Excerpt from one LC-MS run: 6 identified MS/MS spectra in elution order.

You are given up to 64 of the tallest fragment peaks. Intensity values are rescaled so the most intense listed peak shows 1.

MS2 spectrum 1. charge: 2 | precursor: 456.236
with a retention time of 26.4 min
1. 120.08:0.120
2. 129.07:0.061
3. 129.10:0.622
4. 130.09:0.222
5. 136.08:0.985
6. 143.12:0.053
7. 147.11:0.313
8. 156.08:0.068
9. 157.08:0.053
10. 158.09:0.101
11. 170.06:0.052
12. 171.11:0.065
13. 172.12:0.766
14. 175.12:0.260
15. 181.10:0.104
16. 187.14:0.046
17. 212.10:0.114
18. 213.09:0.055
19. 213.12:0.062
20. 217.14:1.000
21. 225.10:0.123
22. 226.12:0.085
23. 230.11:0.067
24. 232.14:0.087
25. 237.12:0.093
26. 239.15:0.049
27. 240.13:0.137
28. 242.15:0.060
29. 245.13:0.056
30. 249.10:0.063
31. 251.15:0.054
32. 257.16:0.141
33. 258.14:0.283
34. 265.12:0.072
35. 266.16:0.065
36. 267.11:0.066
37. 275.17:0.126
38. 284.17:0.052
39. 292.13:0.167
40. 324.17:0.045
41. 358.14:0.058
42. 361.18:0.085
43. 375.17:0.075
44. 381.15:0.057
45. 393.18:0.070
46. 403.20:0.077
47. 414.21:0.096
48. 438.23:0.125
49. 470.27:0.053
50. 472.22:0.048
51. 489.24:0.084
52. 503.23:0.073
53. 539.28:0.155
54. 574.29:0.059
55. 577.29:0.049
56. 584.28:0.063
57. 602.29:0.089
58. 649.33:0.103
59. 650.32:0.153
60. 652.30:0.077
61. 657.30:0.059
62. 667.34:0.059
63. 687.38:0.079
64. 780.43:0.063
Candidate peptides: {"MIQTYQK": "very strong"}
Identified fragments: {"129.10": "y1-H2O", "130.09": "y1-NH3", "136.08": "imm Y", "147.11": "y1", "212.10": "internal QT-H2O", "217.14": "a2", "230.11": "internal QT", "237.12": "internal TY-CO", "242.15": "internal IQ", "245.13": "b2", "257.16": "y2-H2O", "258.14": "y2-NH3", "265.12": "internal TY", "275.17": "y2", "292.13": "internal YQ", "375.17": "internal QTY-H2O", "393.18": "internal QTY", "438.23": "y3", "539.28": "y4", "649.33": "y5-H2O", "650.32": "y5-NH3", "667.34": "y5", "780.43": "y6"}

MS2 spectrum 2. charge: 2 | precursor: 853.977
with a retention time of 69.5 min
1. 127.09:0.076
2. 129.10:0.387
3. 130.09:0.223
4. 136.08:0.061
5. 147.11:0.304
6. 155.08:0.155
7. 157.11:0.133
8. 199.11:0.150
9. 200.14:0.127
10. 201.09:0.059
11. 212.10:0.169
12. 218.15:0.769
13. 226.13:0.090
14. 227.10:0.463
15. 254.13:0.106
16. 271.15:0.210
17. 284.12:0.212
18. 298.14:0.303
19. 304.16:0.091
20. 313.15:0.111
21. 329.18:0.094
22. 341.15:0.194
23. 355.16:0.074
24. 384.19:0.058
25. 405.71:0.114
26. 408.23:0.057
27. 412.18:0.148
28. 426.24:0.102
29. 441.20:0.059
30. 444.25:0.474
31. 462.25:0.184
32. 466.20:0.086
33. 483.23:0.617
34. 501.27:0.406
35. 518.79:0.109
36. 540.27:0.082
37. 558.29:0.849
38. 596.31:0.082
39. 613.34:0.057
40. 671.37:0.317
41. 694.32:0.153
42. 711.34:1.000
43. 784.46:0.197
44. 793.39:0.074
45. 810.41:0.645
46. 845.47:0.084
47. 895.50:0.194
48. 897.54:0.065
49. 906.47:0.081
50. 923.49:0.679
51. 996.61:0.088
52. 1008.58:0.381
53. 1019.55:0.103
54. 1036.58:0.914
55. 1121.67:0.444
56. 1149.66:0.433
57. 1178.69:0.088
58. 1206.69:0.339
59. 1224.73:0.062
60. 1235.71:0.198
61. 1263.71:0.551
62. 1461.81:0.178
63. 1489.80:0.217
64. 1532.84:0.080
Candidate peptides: {"RNPDLDVILIGGPEAK": "very strong"}
Identified fragments: {"127.09": "internal GP-CO", "129.10": "y1-H2O", "130.09": "y1-NH3", "147.11": "y1", "155.08": "internal GP", "199.11": "internal PE-CO", "200.14": "y2-H2O", "201.09": "internal EA", "212.10": "internal NP", "218.15": "y2", "227.10": "internal PE", "254.13": "b2-NH3", "271.15": "b2", "284.12": "internal GPE", "298.14": "internal PEA", "329.18": "y3-H2O", "341.15": "internal GGPE", "355.16": "internal GPEA", "426.24": "y4-H2O", "441.20": "internal PDLD", "444.25": "y4", "462.25": "b8²⁺", "466.20": "b4-NH3", "483.23": "b4", "501.27": "y5", "518.79": "b9²⁺", "540.27": "y6-H2O", "558.29": "y6", "596.31": "b5", "671.37": "y7", "694.32": "b6-NH3", "711.34": "b6", "784.46": "y8", "793.39": "b7-NH3", "810.41": "b7", "845.47": "prec-NH3²⁺", "895.50": "a8", "897.54": "y9", "906.47": "b8-NH3", "923.49": "b8", "996.61": "y10", "1008.58": "a9", "1019.55": "b9-NH3", "1036.58": "b9", "1121.67": "a10", "1149.66": "b10", "1178.69": "a11", "1206.69": "b11", "1224.73": "y12", "1235.71": "a12", "1263.71": "b12", "1461.81": "a14", "1489.80": "b14", "1532.84": "y15-H2O"}

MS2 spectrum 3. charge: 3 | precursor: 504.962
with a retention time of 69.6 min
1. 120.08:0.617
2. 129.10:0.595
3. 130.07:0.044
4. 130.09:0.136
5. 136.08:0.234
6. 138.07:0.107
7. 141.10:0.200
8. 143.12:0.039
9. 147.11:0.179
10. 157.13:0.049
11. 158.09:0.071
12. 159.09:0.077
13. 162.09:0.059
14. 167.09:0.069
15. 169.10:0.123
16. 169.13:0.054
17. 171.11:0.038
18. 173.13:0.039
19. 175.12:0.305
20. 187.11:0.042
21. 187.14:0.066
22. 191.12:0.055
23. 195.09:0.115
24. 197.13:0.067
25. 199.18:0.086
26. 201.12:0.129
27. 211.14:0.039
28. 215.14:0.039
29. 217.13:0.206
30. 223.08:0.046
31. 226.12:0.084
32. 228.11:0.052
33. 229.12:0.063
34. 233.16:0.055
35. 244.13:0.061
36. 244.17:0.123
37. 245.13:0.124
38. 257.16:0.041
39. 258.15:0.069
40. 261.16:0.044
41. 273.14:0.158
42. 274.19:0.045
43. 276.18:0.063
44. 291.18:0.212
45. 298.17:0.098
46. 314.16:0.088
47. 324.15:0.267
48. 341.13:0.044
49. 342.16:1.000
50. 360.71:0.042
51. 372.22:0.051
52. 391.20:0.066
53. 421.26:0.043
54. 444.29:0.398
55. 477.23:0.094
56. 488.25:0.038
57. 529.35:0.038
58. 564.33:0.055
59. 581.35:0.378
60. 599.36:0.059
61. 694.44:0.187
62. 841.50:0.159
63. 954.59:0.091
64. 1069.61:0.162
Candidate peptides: {"APFKDIFIHGLVR": "very strong"}
Identified fragments: {"120.08": "imm F", "141.10": "a2", "158.09": "y1-NH3", "169.10": "b2", "175.12": "y1", "257.16": "y2-NH3", "274.19": "y2", "291.18": "y5²⁺", "391.20": "internal FKD", "421.26": "y7²⁺", "444.29": "y4", "488.25": "internal PFKD", "564.33": "y5-NH3", "581.35": "y5", "599.36": "y10²⁺", "694.44": "y6", "841.50": "y7", "954.59": "y8", "1069.61": "y9"}

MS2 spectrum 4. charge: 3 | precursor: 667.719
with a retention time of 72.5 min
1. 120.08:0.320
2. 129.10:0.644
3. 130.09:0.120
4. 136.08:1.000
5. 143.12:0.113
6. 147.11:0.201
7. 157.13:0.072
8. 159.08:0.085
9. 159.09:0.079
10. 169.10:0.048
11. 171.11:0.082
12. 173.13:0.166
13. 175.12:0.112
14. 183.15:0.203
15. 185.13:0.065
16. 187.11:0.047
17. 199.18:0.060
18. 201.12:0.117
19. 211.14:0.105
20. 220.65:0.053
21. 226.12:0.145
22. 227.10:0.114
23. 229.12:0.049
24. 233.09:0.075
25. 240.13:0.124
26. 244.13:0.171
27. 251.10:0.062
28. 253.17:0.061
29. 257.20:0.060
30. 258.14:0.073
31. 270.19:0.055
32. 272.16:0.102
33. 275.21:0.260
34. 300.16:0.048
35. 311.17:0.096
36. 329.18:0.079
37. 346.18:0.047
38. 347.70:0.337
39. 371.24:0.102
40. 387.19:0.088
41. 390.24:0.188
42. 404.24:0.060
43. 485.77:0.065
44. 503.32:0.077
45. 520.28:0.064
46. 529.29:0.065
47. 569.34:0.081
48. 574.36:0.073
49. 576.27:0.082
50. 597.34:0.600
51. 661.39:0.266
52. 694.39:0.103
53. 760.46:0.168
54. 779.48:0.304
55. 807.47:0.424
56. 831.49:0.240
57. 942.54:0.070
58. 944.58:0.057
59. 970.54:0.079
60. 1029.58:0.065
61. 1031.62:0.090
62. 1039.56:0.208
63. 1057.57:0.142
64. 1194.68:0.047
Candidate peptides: {"LRTPEPIYSLAVSAIDKK": "very strong"}
Identified fragments: {"129.10": "y1-H2O", "130.09": "y1-NH3", "136.08": "imm Y", "143.12": "internal AV-CO", "147.11": "y1", "157.13": "internal LA-CO", "159.08": "internal SA", "171.11": "internal AV", "173.13": "internal SL-CO", "183.15": "internal PI-CO", "185.13": "internal LA", "187.11": "y3-NH3²⁺", "201.12": "internal SL", "211.14": "internal PI", "227.10": "internal PE", "229.12": "internal ID", "233.09": "internal YS-H2O", "240.13": "internal AVS-H2O", "244.13": "internal DK", "251.10": "internal YS", "253.17": "b2-NH3", "257.20": "y2-H2O", "258.14": "internal AVS", "270.19": "b2", "272.16": "internal SLA", "275.21": "y2", "300.16": "internal AID", "329.18": "internal AVSA", "347.70": "b6²⁺", "371.24": "b3", "387.19": "internal SAID", "390.24": "y3", "404.24": "b7²⁺", "485.77": "b8²⁺", "503.32": "y4", "520.28": "b9-H2O²⁺", "569.34": "a5", "574.36": "y5", "597.34": "b5", "661.39": "y6", "694.39": "b6", "760.46": "y7", "779.48": "a7", "807.47": "b7", "831.49": "y8", "942.54": "a8", "944.58": "y9", "970.54": "b8", "1029.58": "a9", "1031.62": "y10", "1039.56": "b9-H2O", "1057.57": "b9", "1194.68": "y11"}

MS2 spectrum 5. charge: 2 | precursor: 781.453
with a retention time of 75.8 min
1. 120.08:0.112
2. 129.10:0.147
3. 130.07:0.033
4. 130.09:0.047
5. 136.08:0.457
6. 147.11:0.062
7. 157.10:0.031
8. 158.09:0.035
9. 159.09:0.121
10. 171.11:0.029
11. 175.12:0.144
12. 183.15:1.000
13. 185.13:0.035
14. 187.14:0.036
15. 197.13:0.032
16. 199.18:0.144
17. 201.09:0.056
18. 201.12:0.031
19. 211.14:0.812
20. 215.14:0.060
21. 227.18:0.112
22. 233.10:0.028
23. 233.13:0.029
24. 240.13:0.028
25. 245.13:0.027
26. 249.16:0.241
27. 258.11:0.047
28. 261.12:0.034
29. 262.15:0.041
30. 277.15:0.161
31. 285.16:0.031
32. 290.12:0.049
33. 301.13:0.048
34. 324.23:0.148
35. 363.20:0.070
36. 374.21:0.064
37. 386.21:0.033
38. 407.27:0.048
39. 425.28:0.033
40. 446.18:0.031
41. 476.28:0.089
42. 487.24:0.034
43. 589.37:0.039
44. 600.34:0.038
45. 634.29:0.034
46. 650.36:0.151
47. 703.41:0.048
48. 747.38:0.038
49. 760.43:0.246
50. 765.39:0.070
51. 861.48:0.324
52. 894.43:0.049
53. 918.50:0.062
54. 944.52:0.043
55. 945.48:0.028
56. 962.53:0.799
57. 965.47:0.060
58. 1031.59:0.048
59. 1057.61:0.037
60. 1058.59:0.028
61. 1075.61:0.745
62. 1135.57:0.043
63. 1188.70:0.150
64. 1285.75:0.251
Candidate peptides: {"LYPIITTGNIITSR": "very strong"}
Identified fragments: {"136.08": "imm Y", "158.09": "y1-NH3", "175.12": "y1", "183.15": "internal PI-CO", "187.14": "internal IT-CO", "197.13": "internal IT-H2O", "199.18": "internal II-CO", "211.14": "internal PI", "215.14": "internal IT", "227.18": "internal II", "233.13": "internal YP-CO", "245.13": "y2-NH3", "249.16": "a2", "261.12": "internal YP", "262.15": "y2", "277.15": "b2", "285.16": "internal GNI", "324.23": "internal PII", "363.20": "y3", "374.21": "b3", "386.21": "internal TGNI", "425.28": "internal PIIT", "476.28": "y4", "589.37": "y5", "703.41": "y6", "760.43": "y7", "861.48": "y8", "944.52": "y9-H2O", "962.53": "y9", "1057.61": "y10-H2O", "1058.59": "y10-NH3", "1075.61": "y10", "1188.70": "y11", "1285.75": "y12"}

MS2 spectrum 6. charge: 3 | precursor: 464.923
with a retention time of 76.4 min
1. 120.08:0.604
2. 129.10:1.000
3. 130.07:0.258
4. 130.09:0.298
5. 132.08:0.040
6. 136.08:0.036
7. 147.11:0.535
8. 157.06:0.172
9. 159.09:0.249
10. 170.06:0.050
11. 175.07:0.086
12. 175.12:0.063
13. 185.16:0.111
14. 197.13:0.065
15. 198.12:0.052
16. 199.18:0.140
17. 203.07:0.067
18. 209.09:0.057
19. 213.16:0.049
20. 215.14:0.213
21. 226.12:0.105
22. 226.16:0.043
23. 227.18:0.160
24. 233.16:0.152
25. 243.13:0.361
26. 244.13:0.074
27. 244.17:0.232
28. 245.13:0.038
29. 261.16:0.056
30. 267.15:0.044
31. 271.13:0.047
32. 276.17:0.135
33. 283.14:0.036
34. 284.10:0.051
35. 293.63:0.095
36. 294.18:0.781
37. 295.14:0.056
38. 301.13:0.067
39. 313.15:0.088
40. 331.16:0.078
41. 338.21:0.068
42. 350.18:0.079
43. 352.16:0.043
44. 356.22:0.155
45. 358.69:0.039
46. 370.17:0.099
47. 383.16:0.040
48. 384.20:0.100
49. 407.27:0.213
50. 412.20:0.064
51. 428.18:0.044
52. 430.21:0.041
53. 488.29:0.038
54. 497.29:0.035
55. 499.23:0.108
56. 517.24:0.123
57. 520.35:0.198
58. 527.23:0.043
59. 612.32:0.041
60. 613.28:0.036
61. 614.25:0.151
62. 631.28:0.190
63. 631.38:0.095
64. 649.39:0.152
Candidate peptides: {"SDKWNIELLFK": "very strong"}
Identified fragments: {"120.08": "imm F", "129.10": "y1-H2O", "130.09": "y1-NH3", "147.11": "y1", "159.09": "imm W", "175.07": "a2", "199.18": "internal LL-CO", "203.07": "b2", "215.14": "internal IE-CO", "227.18": "internal LL", "233.16": "internal LF-CO", "243.13": "internal IE", "244.13": "internal DK", "261.16": "internal LF", "276.17": "y2-H2O", "294.18": "y2", "301.13": "internal WN", "313.15": "b3-H2O", "331.16": "b3", "338.21": "internal IEL-H2O", "356.22": "internal IEL", "407.27": "y3", "430.21": "internal DKW", "499.23": "b4-H2O", "517.24": "b4", "520.35": "y4", "613.28": "b5-H2O", "614.25": "b5-NH3", "631.28": "b5", "631.38": "y5-H2O", "649.39": "y5"}

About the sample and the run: Species: Treponema denticola ATCC 35405. Sample details: strain: ATCC 35405. Enzyme used for proteolysis: trypsin. Mass spectrometer: Q Exactive. Fragmentation method: HCD.